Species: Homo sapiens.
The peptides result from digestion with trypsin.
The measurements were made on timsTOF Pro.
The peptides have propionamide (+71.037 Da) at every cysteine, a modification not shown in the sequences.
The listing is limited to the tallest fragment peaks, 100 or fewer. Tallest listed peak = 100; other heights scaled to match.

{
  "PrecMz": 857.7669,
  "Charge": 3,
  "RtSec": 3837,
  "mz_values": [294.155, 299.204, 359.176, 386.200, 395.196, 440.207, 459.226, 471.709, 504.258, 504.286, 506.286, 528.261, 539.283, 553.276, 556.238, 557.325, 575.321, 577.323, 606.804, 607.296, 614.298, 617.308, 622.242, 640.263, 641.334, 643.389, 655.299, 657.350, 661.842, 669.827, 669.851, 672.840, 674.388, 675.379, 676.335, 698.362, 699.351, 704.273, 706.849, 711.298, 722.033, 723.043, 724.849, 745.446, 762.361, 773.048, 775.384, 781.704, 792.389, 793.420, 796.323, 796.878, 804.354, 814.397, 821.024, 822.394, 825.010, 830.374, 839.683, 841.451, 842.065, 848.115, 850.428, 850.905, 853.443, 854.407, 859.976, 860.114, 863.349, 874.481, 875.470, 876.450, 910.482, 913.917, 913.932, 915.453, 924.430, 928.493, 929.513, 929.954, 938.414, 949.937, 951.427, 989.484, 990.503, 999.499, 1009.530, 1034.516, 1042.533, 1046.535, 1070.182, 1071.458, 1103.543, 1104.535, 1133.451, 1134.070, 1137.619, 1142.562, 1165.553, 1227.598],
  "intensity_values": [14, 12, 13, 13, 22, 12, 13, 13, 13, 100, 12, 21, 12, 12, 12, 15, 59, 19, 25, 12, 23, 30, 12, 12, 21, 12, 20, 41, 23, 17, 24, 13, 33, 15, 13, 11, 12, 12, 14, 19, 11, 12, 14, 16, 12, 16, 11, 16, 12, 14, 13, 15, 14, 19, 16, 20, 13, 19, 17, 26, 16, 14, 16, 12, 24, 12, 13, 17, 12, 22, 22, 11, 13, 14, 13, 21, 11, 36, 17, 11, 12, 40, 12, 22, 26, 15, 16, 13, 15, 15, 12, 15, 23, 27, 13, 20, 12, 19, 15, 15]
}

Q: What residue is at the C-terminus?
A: It is lysine (K).

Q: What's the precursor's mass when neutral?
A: Multiplying (m/z − 1.00728) by 3 gives a neutral mass of 2570.279 Da.

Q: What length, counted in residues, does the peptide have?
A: The peptide is 23 residues long.

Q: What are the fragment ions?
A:
y4: 504.29
y5: 575.32
b8: 928.49
y6: 674.39
b7: 841.45
y10: 1103.54
b11^2+: 614.30
b12-H2O^2+: 661.84
y8: 874.48
y9: 989.48
b5: 641.33
b4: 528.26
y15^2+: 822.39
internal PDSIQN: 655.30
b11: 1227.60
b16^2+: 913.93
b19^2+: 1034.52
y12^2+: 672.84
b8-H2O: 910.48
y11-H2O^2+: 607.30

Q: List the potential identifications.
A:
* YVQHISLSPDSIQNDEAVAPLM[+15.9949]K | 99%

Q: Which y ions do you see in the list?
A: y4, y5, y6, y8, y9, y10, y12 and y15.